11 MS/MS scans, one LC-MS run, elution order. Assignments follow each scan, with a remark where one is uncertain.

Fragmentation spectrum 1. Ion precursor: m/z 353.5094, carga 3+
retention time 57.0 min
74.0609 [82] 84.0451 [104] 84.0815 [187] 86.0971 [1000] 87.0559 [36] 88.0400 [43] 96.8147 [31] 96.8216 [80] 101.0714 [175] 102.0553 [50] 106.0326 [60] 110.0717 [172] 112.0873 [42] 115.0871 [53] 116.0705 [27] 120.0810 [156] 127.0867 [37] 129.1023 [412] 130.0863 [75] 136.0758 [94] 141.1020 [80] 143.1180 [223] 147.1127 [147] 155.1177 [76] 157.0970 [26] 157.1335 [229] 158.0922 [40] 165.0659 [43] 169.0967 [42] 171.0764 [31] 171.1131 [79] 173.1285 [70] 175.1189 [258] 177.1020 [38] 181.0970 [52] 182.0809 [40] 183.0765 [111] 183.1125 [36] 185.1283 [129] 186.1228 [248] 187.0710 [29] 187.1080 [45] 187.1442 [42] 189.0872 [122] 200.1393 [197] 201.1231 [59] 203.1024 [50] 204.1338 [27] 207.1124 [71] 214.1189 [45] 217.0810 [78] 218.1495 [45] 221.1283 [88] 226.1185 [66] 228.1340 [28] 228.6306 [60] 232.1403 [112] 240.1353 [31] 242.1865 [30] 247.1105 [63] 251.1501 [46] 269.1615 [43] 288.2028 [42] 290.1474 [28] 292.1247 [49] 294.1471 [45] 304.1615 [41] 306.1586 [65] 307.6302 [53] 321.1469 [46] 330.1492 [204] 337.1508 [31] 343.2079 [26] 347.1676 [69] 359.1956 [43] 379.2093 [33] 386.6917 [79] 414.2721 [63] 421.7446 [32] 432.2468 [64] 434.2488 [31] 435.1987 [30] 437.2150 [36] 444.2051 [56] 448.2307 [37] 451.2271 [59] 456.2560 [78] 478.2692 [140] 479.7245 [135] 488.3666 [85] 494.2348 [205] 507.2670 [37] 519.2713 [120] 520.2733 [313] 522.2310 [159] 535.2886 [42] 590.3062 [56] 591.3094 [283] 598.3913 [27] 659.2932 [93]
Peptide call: VADLHSEMR selected as M+1 (confidence 0.99)
PTMs: none
Matched intensity: 32%
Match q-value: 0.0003
Residues whose order the peaks leave open: none
Ion assignments:
86.0971,immonium L/I
175.1189,y1
143.1180,a2
330.1492,y5(2+)
110.0717,immonium H
522.2310,y4
479.7245,y8(2+)
84.0451,immonium E-18
659.2932,y5
171.1131,b2
386.6917,y6(2+)
347.1676,prec-18(3+)
306.1586,y2
444.2051,y7(2+)
102.0553,immonium E
321.1469,y5-18(2+)
88.0400,immonium D
112.0873,immonium R-17
158.0922,y1-17
437.2150,int ADLH
435.1987,y3

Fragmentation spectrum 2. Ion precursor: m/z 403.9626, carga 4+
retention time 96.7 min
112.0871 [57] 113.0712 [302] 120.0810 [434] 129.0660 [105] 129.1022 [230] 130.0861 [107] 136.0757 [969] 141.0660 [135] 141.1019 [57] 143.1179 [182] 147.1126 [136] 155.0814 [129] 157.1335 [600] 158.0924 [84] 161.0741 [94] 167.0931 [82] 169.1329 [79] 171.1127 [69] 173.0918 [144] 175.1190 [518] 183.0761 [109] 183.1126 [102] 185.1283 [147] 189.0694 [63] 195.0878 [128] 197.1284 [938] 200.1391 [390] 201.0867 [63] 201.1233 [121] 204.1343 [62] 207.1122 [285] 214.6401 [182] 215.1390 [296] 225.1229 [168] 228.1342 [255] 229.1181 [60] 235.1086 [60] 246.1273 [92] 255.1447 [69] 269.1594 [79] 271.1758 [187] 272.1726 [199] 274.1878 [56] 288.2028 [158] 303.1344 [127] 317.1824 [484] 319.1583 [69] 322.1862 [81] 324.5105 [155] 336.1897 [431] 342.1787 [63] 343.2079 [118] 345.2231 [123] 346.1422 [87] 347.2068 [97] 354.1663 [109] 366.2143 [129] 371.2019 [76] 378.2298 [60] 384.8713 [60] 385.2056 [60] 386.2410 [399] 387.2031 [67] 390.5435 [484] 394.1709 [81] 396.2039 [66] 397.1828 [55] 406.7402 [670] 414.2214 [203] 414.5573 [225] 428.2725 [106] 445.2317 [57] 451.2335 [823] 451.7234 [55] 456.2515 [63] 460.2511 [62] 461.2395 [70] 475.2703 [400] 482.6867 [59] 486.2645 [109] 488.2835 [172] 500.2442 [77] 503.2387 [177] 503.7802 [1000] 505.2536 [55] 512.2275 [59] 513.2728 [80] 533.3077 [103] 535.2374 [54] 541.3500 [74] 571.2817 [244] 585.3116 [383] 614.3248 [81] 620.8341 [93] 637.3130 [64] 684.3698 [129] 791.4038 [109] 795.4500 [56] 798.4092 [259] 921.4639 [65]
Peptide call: ELEAYGHGLVDRPR selected as M+1 (confidence 0.99)
PTMs: none
Matched intensity: 40%
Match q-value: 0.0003
Residues whose order the peaks leave open: E1-E3, L9-D11
Ion assignments:
503.7802,y9(2+)
136.0757,immonium Y
406.7402,y7(2+)
175.1190,y1
390.5435,y10(3+)
317.1824,y8(3+)
336.1897,y9(3+)
475.2703,y8(2+)
585.3116,y10(2+)
215.1390,a2
414.5573,y11(3+)+i
414.2214,y11(3+)
272.1726,y2
214.6401,y3(2+)
225.1229,b2-18
354.1663,b3-18
428.2725,y3
620.8341,y11(2+)
158.0924,y1-17
371.2019,int VDR
255.1447,y2-17
378.2298,y6(2+)
385.2056,int GLVD
112.0871,immonium R-17
795.4500,y7-17

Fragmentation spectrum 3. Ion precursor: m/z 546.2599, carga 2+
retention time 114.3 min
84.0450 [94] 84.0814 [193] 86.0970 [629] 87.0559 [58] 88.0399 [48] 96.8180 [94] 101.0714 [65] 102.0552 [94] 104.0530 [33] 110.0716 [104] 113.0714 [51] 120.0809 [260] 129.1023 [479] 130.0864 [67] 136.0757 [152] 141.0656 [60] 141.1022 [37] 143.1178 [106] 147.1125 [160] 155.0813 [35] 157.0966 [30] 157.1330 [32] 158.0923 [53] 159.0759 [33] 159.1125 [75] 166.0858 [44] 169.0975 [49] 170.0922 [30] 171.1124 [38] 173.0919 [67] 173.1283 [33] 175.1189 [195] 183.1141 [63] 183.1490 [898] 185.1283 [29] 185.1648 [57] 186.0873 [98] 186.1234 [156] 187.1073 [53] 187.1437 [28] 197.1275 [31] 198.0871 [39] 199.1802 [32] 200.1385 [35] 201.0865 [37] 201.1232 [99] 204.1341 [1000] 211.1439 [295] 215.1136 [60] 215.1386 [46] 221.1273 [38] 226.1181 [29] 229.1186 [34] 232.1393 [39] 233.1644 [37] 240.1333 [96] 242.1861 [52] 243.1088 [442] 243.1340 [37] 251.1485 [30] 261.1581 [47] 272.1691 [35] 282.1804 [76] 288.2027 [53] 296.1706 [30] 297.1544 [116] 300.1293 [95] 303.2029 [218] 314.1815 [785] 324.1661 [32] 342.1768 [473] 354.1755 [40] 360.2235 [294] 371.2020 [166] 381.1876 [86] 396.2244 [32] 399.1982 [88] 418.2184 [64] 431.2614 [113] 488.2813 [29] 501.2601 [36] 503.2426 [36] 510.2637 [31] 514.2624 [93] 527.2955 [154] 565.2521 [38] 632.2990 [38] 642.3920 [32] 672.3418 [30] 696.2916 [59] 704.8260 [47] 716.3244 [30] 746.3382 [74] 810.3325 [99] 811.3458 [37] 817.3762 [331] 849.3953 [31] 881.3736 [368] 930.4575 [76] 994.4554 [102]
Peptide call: PIANMM(+15.99)GWR (confidence 0.85); else PIANM(+15.99)MGWR (confidence 0.05)
The fragments leave the site open.
PTMs: oxidation on M6
Matched intensity: 30%
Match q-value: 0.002
Residues whose order the peaks leave open: G7-W8
Ion assignments (best match):
183.1490,a2
86.0970,immonium L/I
881.3736,y7
817.3762,y7-64
211.1439,b2
175.1189,y1
994.4554,y8
810.3325,y6
514.2624,prec-64(2+)
930.4575,y8-64
282.1804,b3
746.3382,y6-64
418.2184,y3
696.2916,y5
87.0559,immonium N
158.0923,y1-17
632.2990,y5-64
565.2521,y4
104.0530,immonium M
396.2244,b4

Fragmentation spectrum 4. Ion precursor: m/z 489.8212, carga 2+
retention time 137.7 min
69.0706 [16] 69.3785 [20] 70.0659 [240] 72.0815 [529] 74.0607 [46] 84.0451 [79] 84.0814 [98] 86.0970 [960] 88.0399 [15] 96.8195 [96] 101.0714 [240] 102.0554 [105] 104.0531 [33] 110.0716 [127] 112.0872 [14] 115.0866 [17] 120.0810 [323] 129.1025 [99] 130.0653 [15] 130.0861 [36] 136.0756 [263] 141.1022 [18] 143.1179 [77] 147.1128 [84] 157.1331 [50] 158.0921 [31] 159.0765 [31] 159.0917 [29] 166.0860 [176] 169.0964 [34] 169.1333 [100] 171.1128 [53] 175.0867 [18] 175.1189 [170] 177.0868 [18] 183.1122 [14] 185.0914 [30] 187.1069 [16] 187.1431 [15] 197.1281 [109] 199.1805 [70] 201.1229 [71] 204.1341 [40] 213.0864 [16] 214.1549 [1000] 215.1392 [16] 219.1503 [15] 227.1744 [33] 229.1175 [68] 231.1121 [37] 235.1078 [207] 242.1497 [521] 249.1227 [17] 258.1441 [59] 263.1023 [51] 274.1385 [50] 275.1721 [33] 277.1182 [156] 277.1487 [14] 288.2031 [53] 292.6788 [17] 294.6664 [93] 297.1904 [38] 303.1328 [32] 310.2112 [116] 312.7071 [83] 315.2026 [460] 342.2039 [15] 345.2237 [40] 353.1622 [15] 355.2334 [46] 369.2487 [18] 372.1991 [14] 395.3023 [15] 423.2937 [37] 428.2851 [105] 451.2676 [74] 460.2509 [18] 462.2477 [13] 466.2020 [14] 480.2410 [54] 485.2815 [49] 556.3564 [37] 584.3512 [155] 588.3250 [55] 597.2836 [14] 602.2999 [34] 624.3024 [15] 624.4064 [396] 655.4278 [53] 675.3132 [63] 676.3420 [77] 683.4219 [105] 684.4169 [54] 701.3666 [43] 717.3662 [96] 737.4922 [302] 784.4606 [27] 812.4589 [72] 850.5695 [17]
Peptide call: (+57.02)-AILPVLPAK (confidence 0.85)
PTMs: carbamidomethylation on the N-terminus
Matched intensity: 59%
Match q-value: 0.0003
Residues whose order the peaks leave open: P4-V5, P7-A8
Ion assignments:
214.1549,a2
86.0970,immonium L/I
72.0815,immonium V
242.1497,b2
315.2026,y3
624.4064,y6
737.4922,y7
70.0659,immonium P
101.0714,a1
310.2112,int LPV
197.1281,int PV
428.2851,y4
169.1333,int PV-28
129.1025,y1-18
84.0814,immonium K-17
147.1128,y1
312.7071,y6(2+)
201.1229,y2-17
199.1805,int IL-28
355.2334,b3
297.1904,y3-18
423.2937,int ILPV
130.0861,y1-17
169.0964,int PA
227.1744,int IL
369.2487,y7(2+)
141.1022,int PA-28
850.5695,y8

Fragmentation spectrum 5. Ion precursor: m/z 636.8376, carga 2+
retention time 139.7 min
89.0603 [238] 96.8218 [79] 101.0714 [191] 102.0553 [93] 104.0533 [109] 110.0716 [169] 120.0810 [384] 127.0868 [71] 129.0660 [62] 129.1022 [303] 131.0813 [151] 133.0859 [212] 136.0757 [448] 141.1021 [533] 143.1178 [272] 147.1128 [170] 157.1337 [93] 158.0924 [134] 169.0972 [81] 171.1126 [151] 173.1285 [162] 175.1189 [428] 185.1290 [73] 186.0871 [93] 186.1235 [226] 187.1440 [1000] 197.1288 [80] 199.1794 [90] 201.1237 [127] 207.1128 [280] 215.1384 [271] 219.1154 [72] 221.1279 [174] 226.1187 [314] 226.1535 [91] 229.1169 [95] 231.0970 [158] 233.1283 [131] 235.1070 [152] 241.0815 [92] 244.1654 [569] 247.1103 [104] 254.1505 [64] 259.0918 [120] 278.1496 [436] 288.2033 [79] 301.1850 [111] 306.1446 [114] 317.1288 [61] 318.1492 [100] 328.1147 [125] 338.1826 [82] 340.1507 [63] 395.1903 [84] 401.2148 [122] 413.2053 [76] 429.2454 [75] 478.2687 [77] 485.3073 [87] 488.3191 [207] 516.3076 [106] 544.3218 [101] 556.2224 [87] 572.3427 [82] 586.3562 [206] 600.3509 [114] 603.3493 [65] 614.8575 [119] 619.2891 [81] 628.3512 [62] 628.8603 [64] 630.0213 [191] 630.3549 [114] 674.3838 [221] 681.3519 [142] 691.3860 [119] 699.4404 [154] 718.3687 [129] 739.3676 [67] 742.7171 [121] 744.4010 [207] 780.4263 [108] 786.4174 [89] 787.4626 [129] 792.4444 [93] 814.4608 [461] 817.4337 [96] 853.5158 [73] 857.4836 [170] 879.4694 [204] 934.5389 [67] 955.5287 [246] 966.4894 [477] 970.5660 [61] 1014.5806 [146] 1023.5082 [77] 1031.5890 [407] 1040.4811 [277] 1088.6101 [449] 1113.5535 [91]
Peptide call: EESIDLTAGIPK (confidence 0.90)
PTMs: none
Matched intensity: 17%
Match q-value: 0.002
Residues whose order the peaks leave open: S3-I4, A8-I10
Ion assignments:
244.1654,y2
814.4608,y8
129.1022,y1-18
586.3562,y6
147.1128,y1
231.0970,a2
699.4404,y7
1014.5806,y10
328.1147,b3-18
259.0918,b2
102.0553,a1
241.0815,b2-18
226.1535,y2-18
485.3073,y5
556.2224,b5-18

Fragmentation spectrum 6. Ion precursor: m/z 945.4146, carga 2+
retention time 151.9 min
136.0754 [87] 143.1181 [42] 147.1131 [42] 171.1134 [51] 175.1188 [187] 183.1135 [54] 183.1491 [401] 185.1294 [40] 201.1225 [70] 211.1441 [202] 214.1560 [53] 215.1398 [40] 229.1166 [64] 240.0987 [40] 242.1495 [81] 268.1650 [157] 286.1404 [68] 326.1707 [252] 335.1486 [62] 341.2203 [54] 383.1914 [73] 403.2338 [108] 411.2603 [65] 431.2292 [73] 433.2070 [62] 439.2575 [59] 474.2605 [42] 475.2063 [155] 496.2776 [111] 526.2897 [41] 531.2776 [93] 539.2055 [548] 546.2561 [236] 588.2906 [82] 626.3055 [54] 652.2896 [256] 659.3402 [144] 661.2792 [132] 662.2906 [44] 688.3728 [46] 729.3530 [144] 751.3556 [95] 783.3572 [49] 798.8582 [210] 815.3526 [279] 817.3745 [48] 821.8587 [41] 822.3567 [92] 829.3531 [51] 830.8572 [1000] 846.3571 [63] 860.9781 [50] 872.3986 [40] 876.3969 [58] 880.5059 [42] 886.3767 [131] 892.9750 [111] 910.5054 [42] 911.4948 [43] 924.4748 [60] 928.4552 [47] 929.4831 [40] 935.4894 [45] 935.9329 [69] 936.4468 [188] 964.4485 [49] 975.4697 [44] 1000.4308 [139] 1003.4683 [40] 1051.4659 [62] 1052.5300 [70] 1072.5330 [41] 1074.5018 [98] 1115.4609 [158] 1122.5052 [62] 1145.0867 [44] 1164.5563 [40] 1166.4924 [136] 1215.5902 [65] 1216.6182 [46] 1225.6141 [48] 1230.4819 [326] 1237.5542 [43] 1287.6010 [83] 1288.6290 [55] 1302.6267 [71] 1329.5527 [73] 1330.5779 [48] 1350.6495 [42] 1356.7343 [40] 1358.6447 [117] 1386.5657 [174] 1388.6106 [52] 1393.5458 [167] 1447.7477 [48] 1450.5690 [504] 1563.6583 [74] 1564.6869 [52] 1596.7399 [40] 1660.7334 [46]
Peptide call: LDPLGYDDNAYIGM(+15.99)C(+57.02)R selected as M+1 (confidence 0.99)
PTMs: oxidation on M14 and carbamidomethylation on C15
Matched intensity: 66%
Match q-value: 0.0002
Residues whose order the peaks leave open: L1-D2, N9-A10, G13-M14
Ion assignments:
830.8572,y14(2+)
539.2055,y4
1450.5690,y12
183.1491,int PL-28
1230.4819,y10
815.3526,y6
652.2896,y5
326.1707,b3
546.2561,int PLGYD
798.8582,y14-64(2+)
211.1441,int PL
175.1188,y1
1386.5657,y12-64
1393.5458,y11
1115.4609,y9
268.1650,int PLG
475.2063,y4-64
659.3402,b6
1000.4308,y8
1166.4924,y10-64
661.2792,int PLGYDD
496.2776,b5
751.3556,y6-64
822.3567,y14-18(2+)+i
136.0754,immonium Y
588.2906,y5-64
1563.6583,y13
383.1914,int DPLG
431.2292,int PLGY
1329.5527,y11-64
201.1225,a2
411.2603,a4
229.1166,b2
1051.4659,y9-64
335.1486,y2
439.2575,b4
171.1134,int LG
143.1181,int LG-28
821.8587,y14-18(2+)

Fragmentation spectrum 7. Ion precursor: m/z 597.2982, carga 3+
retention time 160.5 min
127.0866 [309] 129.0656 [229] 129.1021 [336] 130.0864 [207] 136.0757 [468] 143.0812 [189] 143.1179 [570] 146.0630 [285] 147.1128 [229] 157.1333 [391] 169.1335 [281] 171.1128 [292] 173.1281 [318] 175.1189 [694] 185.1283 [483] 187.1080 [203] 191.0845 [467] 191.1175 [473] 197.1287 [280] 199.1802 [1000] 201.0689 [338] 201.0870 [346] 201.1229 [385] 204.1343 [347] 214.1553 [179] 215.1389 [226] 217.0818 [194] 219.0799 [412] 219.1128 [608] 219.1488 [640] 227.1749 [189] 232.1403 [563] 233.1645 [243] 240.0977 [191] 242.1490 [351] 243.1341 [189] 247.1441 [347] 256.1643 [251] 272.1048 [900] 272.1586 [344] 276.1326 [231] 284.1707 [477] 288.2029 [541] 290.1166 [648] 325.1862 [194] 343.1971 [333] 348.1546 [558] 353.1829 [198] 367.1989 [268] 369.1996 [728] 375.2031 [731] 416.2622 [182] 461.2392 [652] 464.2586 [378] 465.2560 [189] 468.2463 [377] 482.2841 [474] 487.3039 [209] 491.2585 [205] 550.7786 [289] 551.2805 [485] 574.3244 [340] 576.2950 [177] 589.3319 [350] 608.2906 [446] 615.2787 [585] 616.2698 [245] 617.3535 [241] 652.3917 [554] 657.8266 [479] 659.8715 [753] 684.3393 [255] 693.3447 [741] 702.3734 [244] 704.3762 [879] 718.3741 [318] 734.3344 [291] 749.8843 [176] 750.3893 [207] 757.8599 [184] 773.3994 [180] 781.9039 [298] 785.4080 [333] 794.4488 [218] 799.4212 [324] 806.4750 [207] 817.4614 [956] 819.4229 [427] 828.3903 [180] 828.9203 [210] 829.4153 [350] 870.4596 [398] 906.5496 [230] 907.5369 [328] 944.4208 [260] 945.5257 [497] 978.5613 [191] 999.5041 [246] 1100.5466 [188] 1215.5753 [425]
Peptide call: MSALAVDTEAM(+15.99)GLIHGR selected as M+2 (confidence 0.99)
PTMs: oxidation on M11
Matched intensity: 34%
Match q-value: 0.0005
Residues whose order the peaks leave open: G12-L13
Ion assignments:
272.1048,b3-18
693.3447,y13(2+)
369.1996,y3
175.1189,y1
290.1166,b3
232.1403,y2
652.3917,y6
551.2805,y10(2+)+i
657.8266,y12(2+)
482.2841,y4
191.0845,a2
608.2906,y11(2+)
1215.5753,y11
219.0799,b2
870.4596,y8
829.4153,y16(2+)+i
272.1586,int SAL
201.0689,b2-18
343.1971,int SALA
785.4080,y15(2+)
799.4212,y7
550.7786,y10(2+)
684.3393,y13-18(2+)
256.1643,int ALA
999.5041,y9
828.9203,y16(2+)
750.3893,y14(2+)+i
465.2560,y4-17
1100.5466,y10
576.2950,y11-64(2+)
749.8843,y14(2+)

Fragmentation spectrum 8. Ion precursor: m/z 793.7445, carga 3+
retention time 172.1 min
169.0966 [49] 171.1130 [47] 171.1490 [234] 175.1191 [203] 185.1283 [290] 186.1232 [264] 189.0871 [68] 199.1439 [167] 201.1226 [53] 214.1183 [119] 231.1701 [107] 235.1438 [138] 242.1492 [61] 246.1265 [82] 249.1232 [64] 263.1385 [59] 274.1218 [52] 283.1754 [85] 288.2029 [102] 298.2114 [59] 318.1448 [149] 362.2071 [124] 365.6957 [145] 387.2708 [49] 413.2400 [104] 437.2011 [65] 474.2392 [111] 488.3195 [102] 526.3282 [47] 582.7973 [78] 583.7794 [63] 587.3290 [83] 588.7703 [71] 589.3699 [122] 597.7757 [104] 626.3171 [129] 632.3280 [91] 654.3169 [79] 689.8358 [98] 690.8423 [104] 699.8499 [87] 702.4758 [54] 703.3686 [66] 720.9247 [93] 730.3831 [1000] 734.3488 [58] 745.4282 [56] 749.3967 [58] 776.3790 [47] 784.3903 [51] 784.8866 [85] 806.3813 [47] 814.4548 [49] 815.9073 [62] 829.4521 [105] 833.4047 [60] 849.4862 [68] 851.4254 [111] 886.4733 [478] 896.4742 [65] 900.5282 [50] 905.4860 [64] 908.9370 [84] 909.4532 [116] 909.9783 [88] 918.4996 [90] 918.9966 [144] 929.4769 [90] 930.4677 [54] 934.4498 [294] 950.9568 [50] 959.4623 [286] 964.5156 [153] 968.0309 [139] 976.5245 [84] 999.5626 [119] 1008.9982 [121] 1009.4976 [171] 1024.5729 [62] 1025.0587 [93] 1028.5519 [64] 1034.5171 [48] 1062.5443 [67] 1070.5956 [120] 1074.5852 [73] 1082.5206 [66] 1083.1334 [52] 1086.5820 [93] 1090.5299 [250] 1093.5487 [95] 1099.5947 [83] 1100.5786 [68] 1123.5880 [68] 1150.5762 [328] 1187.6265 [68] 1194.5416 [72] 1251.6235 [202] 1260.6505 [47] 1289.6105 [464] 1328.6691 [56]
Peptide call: VVYVTDAGQANHFAGVFQVAER selected as M+1 (confidence 0.90)
PTMs: none
Matched intensity: 27%
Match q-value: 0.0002
Residues whose order the peaks leave open: G8-N11, G15-V16, F17-E21
Ion assignments:
730.3831,b7-18
959.4623,y18(2+)
1090.5299,y20(2+)
171.1490,a2
175.1191,y1
1009.4976,y19(2+)+i
199.1439,b2
362.2071,b3
1008.9982,y19(2+)
851.4254,y16(2+)
976.5245,y9
908.9370,y17(2+)
1123.5880,y10
905.4860,y8
815.9073,y15(2+)
749.3967,y6
950.9568,y18-17(2+)
1260.6505,y11

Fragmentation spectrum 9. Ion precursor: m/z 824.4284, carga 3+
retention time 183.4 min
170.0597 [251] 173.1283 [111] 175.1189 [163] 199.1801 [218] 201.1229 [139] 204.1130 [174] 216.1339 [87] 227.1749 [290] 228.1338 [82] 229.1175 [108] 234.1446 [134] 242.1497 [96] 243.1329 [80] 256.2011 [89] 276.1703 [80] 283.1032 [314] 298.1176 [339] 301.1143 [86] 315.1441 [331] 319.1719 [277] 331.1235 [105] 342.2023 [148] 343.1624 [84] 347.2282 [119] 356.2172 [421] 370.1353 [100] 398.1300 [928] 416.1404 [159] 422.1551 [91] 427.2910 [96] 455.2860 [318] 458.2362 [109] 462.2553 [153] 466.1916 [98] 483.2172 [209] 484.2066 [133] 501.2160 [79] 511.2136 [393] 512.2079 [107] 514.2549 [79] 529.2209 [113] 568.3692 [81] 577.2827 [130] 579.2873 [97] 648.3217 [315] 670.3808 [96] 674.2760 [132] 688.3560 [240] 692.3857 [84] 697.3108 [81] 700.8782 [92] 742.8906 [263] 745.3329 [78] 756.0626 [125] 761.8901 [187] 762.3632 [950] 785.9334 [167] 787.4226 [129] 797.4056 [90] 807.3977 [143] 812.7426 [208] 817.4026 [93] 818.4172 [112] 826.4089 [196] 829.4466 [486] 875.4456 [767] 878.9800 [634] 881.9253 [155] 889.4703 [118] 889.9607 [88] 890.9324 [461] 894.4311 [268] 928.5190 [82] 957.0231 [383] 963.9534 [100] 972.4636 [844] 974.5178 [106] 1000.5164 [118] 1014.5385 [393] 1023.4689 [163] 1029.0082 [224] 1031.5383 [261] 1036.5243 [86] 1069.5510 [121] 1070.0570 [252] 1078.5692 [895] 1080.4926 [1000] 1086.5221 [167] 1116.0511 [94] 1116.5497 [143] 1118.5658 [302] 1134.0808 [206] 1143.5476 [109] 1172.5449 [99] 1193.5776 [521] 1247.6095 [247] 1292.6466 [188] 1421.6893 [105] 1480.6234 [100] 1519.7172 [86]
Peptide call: WQQDGVVSGLGLSLRPTELDGSR selected as M+1 (confidence 0.90)
PTMs: none
Matched intensity: 23%
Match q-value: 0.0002
Residues whose order the peaks leave open: W1-Q2, G9-L10, G11-D20, G21-S22
Ion assignments:
1078.5692,y21(2+)
878.9800,y17(2+)
829.4466,y16(2+)
1014.5385,y20(2+)
957.0231,y19(2+)
298.1176,b2-17
315.1441,b2
319.1719,y3
1070.0570,y21-17(2+)
1134.0808,y22-17(2+)
785.9334,y15(2+)
175.1189,y1
889.4703,b17-17(2+)
818.4172,prec-17(3+)
700.8782,y13(2+)
301.1143,int QDG
228.1338,int GLG
928.5190,y18(2+)

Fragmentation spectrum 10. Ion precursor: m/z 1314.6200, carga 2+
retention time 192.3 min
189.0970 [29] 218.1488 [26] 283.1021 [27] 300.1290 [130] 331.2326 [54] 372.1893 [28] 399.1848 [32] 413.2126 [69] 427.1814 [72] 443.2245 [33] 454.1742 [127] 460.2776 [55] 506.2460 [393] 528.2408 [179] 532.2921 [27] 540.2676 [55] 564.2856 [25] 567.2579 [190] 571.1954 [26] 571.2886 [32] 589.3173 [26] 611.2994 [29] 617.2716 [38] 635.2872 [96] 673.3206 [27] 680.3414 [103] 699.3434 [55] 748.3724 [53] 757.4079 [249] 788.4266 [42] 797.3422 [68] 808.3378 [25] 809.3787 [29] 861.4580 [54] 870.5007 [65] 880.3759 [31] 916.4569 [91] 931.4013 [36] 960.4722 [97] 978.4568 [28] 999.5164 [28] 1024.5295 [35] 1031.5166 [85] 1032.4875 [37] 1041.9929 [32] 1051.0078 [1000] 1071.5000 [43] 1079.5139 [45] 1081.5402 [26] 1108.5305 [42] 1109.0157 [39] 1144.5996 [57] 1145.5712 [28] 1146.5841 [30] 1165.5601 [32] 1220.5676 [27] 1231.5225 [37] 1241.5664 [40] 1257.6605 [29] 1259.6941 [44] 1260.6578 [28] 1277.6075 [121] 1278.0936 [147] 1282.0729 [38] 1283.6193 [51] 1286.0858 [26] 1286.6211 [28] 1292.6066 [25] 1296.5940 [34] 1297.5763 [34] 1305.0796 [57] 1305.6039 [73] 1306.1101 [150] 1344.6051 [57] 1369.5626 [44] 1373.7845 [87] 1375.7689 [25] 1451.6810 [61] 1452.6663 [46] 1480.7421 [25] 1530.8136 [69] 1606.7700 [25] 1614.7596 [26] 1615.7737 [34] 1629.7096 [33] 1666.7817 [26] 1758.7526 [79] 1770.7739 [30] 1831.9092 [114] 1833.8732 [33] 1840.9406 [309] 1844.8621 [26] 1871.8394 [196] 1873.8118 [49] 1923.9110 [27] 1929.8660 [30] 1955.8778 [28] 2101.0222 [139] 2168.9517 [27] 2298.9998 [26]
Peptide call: (+57.02)-NQIDPGDGEDRDLFELPAEELAK (confidence 0.75)
Ion assignments:
1051.0078,y19(2+)
757.4079,y7
1871.8394,b16
528.2408,b4
1306.1101,prec-17(2+)
2101.0222,y19
300.1290,b2
1831.9092,y16
916.4569,y16(2+)
1758.7526,b15
1305.6039,prec-18(2+)
427.1814,int PAEE
413.2126,b3
1530.8136,y13
797.3422,b7
870.5007,y8
460.2776,y4
540.2676,int PAEEL
331.2326,y3
1259.6941,y11
1369.5626,b12
1108.5305,y20(2+)
1241.5664,b22(2+)
1629.7096,b14
1041.9929,y19-18(2+)
1146.5841,y10
611.2994,int PAEELA
1220.5676,y22-17(2+)
2168.9517,b19
283.1021,b2-17
571.1954,int PGDGED
218.1488,y2
589.3173,y5

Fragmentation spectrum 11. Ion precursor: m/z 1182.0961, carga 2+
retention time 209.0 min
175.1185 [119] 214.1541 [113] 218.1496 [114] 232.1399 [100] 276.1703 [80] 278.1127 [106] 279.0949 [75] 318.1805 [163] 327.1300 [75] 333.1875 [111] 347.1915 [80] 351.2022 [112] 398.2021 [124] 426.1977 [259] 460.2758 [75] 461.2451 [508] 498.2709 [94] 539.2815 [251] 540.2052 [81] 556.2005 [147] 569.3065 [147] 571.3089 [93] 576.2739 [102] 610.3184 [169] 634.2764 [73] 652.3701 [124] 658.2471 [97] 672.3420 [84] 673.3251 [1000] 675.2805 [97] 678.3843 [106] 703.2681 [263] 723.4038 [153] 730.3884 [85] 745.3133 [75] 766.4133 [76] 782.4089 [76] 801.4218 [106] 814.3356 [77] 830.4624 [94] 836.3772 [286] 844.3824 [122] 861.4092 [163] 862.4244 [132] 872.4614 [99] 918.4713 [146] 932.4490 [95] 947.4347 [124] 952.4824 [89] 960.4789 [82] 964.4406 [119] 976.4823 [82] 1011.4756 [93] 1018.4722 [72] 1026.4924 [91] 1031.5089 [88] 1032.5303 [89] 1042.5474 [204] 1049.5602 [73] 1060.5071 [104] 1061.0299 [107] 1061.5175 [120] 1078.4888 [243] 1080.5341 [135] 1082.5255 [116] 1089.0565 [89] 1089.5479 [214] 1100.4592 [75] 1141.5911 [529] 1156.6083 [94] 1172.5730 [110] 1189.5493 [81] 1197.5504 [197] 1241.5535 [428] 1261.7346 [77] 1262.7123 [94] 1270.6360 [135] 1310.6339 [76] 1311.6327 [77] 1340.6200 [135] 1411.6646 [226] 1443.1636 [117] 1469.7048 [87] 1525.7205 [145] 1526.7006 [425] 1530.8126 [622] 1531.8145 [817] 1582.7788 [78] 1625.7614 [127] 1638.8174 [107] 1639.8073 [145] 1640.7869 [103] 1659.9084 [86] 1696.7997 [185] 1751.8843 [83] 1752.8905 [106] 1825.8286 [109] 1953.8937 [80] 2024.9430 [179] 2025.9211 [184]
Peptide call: YDYNFKPGDIVNGTVFALEAK selected as M+2 (confidence 0.85); else YDYNFKPGDIVN(+0.98)GTVFALEAK selected as M+1 (confidence 0.05)
The extra dalton could be deamidation or an isotope peak.
PTMs: none
Matched intensity: 19%
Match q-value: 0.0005
Residues whose order the peaks leave open: Y1-D2, Y3-N4, P7-D9, I10-V11, N12-V15, F16-A17, A20-K21
Ion assignments (best match):
1531.8145,y15+i
1530.8126,y15
703.2681,b5
556.2005,b4
218.1496,y2
1172.5730,prec-17(2+)
678.3843,y6
675.2805,a5
1032.5303,y10-17
347.1915,y3
814.3356,b6-17
1261.7346,y12
460.2758,y4
279.0949,b2
1100.4592,b9
1049.5602,y10

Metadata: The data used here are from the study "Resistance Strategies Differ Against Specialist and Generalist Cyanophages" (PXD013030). Recorded for this sample: organism: Synechococcus; treatment: uninfected. The protein sample was treated with trypsin for digestion. Fragmentation was carried out by HCD, with Q Exactive as the instrument.